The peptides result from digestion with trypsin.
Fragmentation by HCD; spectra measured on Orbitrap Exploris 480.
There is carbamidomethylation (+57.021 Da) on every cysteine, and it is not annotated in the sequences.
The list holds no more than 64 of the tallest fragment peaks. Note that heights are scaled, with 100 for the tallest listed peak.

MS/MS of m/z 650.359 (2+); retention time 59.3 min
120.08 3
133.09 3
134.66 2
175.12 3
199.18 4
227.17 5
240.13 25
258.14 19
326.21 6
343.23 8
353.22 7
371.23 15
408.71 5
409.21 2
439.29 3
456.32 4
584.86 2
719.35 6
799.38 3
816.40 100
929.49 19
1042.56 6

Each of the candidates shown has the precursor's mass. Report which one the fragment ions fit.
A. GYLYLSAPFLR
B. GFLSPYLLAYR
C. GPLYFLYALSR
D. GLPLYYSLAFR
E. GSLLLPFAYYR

The answer is E. How many b and y ions does each candidate match? 1 for A, 2 for B, 1 for C, 1 for D and 8 for E.

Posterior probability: 0.99
Peak annotations: 175.12 is y1, 719.35 is y5, 816.40 is y6, 408.71 is y6(2+), 929.49 is y7, 1042.56 is y8, 258.14 is b3, 371.23 is b4, 799.38 is y6-17, 240.13 is b3-18, 353.22 is b4-18, 343.23 is a4, 199.18 is int. LL-28, 227.17 is int. LL, 120.08 is imm F